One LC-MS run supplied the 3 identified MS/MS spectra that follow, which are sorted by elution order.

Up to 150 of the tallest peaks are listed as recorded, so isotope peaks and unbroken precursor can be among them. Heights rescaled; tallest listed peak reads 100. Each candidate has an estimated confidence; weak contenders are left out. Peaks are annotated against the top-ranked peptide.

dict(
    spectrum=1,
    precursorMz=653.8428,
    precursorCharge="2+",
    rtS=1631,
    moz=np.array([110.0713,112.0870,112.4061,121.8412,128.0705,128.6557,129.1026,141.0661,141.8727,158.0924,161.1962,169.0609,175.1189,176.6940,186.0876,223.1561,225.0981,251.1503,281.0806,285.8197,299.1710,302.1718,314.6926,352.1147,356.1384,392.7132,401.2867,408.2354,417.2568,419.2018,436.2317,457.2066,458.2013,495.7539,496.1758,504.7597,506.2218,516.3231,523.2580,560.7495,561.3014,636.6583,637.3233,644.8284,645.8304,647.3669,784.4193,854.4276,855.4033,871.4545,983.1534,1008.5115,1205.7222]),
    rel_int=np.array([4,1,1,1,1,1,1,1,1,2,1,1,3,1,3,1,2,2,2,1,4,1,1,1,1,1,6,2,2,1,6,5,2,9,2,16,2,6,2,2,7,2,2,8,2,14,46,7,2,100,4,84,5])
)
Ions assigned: y(1) +R = 175.1189; y(3) +NK = 417.2568; y(4) +V = 516.3231; y(5) +M = 647.3669; y(6) +H = 784.4193; y(6)²⁺ = 392.7132; y(7) +S = 871.4545; y(8) +H = 1008.5115; y(8)²⁺ = 504.7597; y(9)²⁺ +L = 561.3014; b(2) +NA = 186.0876; b(3) +L = 299.1710; b(4) +H = 436.2317; b(5) +S = 523.2580; y(7)-NH3 = 854.4276; y(8)-H2O²⁺ = 495.7539; b(2)-NH3 = 169.0609; b(4)-NH3 = 419.2018; a(2) = 158.0924; a(4) = 408.2354; precursor-H2O²⁺ = 644.8284; LH-CO internal = 223.1561; HS internal = 225.0981; LH internal = 251.1503; SHM internal = 356.1384; imm. H = 110.0713; imm. R-NH3 = 112.0870
Proposed peptide: NALHSHMVNKR
Assignment confidence: 99%
Molecular formula: C54H91N21O15S; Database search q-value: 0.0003; Observed mass: 1305.671 Da

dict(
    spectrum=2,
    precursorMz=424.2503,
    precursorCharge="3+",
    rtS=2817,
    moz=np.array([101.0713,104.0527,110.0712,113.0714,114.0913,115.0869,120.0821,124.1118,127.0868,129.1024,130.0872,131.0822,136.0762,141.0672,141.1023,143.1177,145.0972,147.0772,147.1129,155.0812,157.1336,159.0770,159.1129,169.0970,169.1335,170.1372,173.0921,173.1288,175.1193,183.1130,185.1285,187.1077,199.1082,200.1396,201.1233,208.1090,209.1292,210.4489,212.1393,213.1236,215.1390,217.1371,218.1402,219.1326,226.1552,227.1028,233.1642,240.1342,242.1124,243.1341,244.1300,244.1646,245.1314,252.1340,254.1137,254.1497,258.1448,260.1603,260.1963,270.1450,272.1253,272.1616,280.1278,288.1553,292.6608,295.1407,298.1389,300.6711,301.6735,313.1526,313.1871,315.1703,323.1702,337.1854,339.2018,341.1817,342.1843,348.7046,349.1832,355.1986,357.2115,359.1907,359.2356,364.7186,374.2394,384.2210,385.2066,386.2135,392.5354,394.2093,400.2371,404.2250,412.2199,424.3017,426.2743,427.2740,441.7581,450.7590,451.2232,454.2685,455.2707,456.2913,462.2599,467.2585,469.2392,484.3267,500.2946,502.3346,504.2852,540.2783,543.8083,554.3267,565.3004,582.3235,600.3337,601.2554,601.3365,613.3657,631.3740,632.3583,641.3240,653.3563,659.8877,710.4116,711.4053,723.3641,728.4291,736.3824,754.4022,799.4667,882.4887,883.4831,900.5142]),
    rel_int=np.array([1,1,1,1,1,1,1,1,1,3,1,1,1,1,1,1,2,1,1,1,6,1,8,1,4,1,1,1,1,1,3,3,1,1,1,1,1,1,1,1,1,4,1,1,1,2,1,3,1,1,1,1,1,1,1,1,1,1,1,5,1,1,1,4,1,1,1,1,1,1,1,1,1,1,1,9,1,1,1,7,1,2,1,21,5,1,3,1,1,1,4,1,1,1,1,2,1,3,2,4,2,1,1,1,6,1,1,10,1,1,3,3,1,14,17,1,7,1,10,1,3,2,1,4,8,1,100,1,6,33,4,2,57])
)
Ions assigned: y(1) +K = 147.1129; y(2) +L = 260.1963; y(3) +N = 374.2394; y(4) +K = 502.3346; y(5) +E = 631.3740; y(6) +P = 728.4291; y(6)²⁺ = 364.7186; y(7) +A = 799.4667; y(7)²⁺ = 400.2371; y(8) +T = 900.5142; y(8)²⁺ = 450.7590; y(9)²⁺ +V = 500.2946; y(10)²⁺ +S = 543.8083; b(2) +LA = 185.1285; b(3) +S = 272.1616; y(1)-H2O = 129.1024; y(1)-NH3 = 130.0872; y(3)-NH3 = 357.2115; y(4)-H2O = 484.3267; y(5)-H2O = 613.3657; y(6)-NH3 = 711.4053; y(8)-H2O²⁺ = 441.7581; b(3)-H2O = 254.1497; b(5)-H2O = 454.2685; a(2) = 157.1336; a(3) = 244.1646; AS-CO internal = 131.0822; AS-H2O internal = 141.0672; AP-CO internal = 141.1023; TA-CO internal = 145.0972; TA-H2O internal = 155.0812; AS internal = 159.0770; SV-CO internal = 159.1129; AP internal = 169.0970; TA internal = 173.0921; VT-CO internal = 173.1288; VT-H2O internal = 183.1130; SV internal = 187.1077; PE-CO internal = 199.1082; VT internal = 201.1233; PE internal = 227.1028; EK-H2O internal = 240.1342; TAP-H2O internal = 252.1340; EK internal = 258.1448; TAP internal = 270.1450; APE-H2O internal = 280.1278; SVT internal = 288.1553; APE internal = 298.1389; PEK-H2O internal = 337.1854; PEK internal = 355.1986; ASVT internal = 359.1907; PEKN internal = 469.2392; PEKNL internal = 582.3235; b(5)-H2O+i = 455.2707
Proposed peptide: LASVTAPEKNLK
Assignment confidence: 99%
Molecular formula: C56H99N15O18; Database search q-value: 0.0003; Observed mass: 1269.729 Da

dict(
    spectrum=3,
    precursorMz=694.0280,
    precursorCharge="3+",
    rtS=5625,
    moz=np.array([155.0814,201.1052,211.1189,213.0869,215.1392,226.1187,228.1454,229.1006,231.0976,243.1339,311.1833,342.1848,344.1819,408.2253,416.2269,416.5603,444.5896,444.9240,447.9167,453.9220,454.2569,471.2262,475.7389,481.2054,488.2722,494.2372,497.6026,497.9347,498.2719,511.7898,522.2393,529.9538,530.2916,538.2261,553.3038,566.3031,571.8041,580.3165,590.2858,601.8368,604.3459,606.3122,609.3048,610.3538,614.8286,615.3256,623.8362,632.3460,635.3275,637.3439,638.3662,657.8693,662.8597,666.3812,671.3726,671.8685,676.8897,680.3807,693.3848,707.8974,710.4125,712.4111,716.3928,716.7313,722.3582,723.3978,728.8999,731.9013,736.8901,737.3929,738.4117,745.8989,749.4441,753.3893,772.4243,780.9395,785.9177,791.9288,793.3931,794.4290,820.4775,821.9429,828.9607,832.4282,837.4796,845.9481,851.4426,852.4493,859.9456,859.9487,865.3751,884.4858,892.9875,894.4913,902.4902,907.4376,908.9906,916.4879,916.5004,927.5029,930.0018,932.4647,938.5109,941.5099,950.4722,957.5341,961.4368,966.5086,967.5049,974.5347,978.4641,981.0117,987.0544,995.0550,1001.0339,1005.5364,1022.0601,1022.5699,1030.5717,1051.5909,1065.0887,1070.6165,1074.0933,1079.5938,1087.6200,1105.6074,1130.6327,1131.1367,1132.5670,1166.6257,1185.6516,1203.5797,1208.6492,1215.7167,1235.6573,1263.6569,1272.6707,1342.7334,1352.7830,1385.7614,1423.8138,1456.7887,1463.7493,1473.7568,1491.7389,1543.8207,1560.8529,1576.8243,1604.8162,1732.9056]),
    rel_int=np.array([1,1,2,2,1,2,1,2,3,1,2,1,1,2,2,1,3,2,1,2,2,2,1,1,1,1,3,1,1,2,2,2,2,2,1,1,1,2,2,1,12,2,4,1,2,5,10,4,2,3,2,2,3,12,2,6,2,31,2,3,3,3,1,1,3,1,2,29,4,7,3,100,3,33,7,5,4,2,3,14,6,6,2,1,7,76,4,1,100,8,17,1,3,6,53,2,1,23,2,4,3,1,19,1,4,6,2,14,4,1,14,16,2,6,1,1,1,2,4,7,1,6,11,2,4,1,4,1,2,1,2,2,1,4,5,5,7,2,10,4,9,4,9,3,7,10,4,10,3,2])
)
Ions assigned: y(5) = 590.2858; b(2) +AR = 228.1454; b(6) = 638.3662; b(7) +D = 753.3893; b(9) +LR = 1022.5699; b(9)²⁺ = 511.7898; b(10)²⁺ +H = 580.3165; b(11)²⁺ +S = 623.8362; b(12)²⁺ +L = 680.3807; b(13)²⁺ +M = 745.8989; b(14)²⁺ +P = 794.4290; b(15)²⁺ +M = 859.9456; b(16)²⁺ +L = 916.4879; b(17)²⁺ +E = 981.0117; y(2)-H2O = 231.0976; y(3)-H2O = 344.1819; b(2)-NH3 = 211.1189; b(10)-NH3²⁺ = 571.8041; b(11)-H2O²⁺ = 614.8286; b(11)-NH3²⁺ = 615.3256; b(12)-NH3 = 1342.7334; b(12)-H2O²⁺ = 671.3726; b(12)-NH3²⁺ = 671.8685; b(13)-NH3 = 1473.7568; b(13)-H2O²⁺ = 736.8901; b(13)-NH3²⁺ = 737.3929; b(14)-NH3²⁺ = 785.9177; MP-CO internal = 201.1052; LE-CO internal = 215.1392; MP internal = 229.1006; LE internal = 243.1339; LMP internal = 342.1848; PMLE internal = 471.2262
Proposed peptide: ARPALEDLRHSLMPMLET
Assignment confidence: 99%
Molecular formula: C89H150N26O27S2; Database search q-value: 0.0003; Observed mass: 2079.062 Da

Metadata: The sample analysed here came from Mus musculus. This study follows the proteome of the mouse mandible (dentary) through post-mortem time to see which cellular pathways persist or change after death. Dentaries from adult male mice kept at 21 °C after death were collected at 1, 3, 6, 24, 96, 168 and 720 h post-mortem, with three or four dentaries per time point, and compared by label-free spectral counting. The sample: strain: CBB6F1; material: mandible (dentary); genotype: wild type; treatment: post-mortem at 21 °C; time: 24 h post-mortem. The proteins underwent trypsin digestion. Mass spectrometer: Q Exactive.